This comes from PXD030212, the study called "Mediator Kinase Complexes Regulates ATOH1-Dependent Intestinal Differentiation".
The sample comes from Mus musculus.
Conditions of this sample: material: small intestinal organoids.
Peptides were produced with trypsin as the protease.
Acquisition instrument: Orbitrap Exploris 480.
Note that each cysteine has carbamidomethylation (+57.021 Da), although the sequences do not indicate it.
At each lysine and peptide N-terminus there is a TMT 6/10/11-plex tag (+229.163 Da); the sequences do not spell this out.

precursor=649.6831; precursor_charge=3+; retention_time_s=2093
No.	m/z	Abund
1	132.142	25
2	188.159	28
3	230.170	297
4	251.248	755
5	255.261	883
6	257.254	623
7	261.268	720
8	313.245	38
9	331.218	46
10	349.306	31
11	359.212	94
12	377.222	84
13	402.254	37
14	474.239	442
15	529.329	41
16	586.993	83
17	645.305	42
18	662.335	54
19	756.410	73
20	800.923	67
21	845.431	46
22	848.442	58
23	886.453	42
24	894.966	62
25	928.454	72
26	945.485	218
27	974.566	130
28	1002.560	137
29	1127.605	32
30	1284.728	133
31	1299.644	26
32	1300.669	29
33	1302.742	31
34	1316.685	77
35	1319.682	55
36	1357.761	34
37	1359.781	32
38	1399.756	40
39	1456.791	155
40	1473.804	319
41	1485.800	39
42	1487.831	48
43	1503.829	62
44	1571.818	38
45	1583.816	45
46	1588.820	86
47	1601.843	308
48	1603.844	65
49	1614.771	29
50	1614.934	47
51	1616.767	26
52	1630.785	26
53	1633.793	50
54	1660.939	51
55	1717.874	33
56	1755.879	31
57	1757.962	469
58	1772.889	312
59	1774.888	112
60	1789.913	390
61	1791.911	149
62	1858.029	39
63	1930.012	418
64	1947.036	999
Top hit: EDGNKPGKEDGN (prob. 99%)
Mods: only the fixed ones; Formula: C73[13C]12H138N19[15N]3O29; Share of listed intensity explained: 38%; Cleavages seen: 5 of 11; Species: Staphylococcus aureus; Precursor neutral mass: 1946.027 Da; Specificity: one end was not made by the enzyme
Peak identities: 230.170 -> cleaved tag; 331.218 -> a1; 359.212 -> b1; 474.239 -> b2; 529.329 -> int(GNK); 645.305 -> b4; 756.410 -> int(PGKED); 928.454 -> y7-NH3; 945.485 -> y7; 974.566 -> a5; 1002.560 -> b5; 1284.728 -> y8-H2O; 1302.742 -> y8; 1399.756 -> y9-NH3; 1456.791 -> y10-NH3; 1473.804 -> y10; 1571.818 -> y11-NH3; 1588.820 -> y11; 1757.962 -> b10; 1947.036 -> prec